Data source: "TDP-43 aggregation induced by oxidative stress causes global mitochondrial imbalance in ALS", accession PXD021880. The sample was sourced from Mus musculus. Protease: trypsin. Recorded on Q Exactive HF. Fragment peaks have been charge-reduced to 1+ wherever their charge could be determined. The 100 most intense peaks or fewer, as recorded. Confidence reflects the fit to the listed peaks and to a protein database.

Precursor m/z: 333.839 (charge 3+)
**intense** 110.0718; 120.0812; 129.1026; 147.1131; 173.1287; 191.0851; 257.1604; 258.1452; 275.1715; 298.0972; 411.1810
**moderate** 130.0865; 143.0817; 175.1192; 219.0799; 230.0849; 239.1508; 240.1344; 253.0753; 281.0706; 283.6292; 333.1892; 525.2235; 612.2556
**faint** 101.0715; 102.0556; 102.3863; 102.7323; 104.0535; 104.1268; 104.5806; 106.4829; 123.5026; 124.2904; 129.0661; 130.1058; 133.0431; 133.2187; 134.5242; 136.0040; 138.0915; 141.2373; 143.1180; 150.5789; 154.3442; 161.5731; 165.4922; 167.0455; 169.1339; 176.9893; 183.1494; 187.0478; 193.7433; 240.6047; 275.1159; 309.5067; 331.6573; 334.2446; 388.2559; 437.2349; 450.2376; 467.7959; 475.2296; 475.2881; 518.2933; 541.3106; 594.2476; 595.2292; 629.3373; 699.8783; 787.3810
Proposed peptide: C(cam)HLNSIQK, confident
PTMs: carbamidomethylation on C1; Chemical formula: C41H70N14O13S; Bonds covered: 6 of 7; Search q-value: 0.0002; Protein: Protein mono-ADP-ribosyltransferase PARP4 (Parp4, E9PYK3); Protein's organism: Mus musculus
Fragment annotation: 147.11 y1+; 275.17 y2+; 138.09 y2++; 388.26 y3+; 475.29 y4+; 298.10 b2+; 411.18 b3+; 525.22 b4+; 612.26 b5+; 129.10 y1-H2O+; 130.09 y1-NH3+; 257.16 y2-H2O+; 258.15 y2-NH3+; 594.25 b5-H2O+; 595.23 b5-NH3+; 133.04 a1+; 101.07 imm. Q; 110.07 imm. H; 130.11 y1-H2O+ M+1